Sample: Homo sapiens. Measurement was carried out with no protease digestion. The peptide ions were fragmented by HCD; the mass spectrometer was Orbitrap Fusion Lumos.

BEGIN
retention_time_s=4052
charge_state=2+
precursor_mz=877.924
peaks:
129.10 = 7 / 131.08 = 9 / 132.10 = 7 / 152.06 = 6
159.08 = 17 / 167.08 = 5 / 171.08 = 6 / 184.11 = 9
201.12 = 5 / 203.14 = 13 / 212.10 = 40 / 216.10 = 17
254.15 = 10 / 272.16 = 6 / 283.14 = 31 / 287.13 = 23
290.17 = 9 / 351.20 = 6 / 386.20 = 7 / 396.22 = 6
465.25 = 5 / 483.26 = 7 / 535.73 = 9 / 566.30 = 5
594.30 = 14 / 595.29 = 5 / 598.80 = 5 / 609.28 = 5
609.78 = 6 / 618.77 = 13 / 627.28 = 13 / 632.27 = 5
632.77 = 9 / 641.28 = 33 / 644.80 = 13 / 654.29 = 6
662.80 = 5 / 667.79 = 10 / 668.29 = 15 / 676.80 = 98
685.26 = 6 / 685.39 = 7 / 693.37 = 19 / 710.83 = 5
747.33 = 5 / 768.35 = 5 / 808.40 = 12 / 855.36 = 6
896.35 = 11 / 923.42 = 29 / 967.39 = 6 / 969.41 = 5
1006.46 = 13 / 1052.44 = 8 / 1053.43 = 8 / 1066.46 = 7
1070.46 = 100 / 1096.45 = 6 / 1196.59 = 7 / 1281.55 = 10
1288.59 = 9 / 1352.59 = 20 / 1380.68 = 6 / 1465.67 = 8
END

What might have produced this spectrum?
TNAVAHVDDM(ox)PNALSAL 99%

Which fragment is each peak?
1070.46 → b10
676.80 → b13²⁺
212.10 → internal-PN
641.28 → b12²⁺
283.14 → internal-PNA
923.42 → b9
287.13 → b3
1352.59 → b13
693.37 → b7
159.08 → internal-SA
216.10 → b2
668.29 → b13-NH3²⁺
594.30 → b6
1006.46 → b10-CH4SO
203.14 → y2
808.40 → b8
667.79 → b13-H2O²⁺
1281.55 → b12
131.08 → internal-SA-CO
184.11 → internal-PN-CO
1288.59 → b13-CH4SO
632.77 → b12-NH3²⁺
535.73 → b10²⁺
290.17 → y3
1053.43 → b10-NH3
1465.67 → b14
1052.44 → b10-H2O
685.39 → y7
132.10 → y1
386.20 → b4
483.26 → internal-PNALS
396.22 → internal-PNAL
272.16 → y3-H2O
632.27 → b12-H2O²⁺
201.12 → internal-LS
768.35 → b15-NH3²⁺
566.30 → a6

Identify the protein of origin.
Hemoglobin subunit alpha (HBA1, P69905), residues 68 to 84.

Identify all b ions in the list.
b2, b3, b4, b6, b7, b8, b9, b10, b12, b13 and b14.

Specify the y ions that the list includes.
y1, y2, y3 and y7.